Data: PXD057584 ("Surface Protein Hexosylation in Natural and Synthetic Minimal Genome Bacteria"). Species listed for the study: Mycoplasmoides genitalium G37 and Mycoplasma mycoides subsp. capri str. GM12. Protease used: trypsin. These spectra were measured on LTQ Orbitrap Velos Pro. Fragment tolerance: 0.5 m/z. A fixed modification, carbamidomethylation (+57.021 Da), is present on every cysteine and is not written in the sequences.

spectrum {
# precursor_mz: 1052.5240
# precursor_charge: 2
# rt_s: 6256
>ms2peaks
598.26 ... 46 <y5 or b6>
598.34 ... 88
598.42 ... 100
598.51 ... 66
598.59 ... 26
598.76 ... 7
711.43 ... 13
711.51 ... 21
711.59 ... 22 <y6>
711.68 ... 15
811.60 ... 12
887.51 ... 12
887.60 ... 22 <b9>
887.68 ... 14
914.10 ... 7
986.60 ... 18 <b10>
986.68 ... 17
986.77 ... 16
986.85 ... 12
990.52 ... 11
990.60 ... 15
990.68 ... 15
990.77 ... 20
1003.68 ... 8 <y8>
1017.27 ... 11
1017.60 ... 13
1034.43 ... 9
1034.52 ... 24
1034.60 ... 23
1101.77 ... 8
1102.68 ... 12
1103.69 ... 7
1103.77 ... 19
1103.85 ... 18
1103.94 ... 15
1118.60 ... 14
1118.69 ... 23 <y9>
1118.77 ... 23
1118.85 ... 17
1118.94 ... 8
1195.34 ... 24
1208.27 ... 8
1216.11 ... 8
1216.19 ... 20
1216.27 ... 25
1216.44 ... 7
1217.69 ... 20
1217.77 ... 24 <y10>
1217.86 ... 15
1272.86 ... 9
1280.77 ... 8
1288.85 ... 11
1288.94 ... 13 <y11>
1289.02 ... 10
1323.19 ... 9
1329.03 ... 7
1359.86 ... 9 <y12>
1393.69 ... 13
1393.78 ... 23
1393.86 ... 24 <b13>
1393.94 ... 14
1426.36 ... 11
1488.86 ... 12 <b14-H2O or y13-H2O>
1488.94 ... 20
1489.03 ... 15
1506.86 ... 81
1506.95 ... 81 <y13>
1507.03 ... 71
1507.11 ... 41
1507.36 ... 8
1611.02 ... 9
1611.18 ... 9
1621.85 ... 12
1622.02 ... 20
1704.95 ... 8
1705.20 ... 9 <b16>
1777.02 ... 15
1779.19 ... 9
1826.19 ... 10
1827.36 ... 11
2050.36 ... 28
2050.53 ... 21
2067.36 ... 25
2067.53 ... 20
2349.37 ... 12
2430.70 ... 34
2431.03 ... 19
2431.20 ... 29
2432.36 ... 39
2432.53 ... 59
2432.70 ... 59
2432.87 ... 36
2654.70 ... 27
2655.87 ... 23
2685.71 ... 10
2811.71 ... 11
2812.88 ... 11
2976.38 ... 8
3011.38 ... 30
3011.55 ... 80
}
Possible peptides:
* GAINELM[Oxidation]AAVDEYIPTPQR 0.70
Observed mass: 2103.033 Da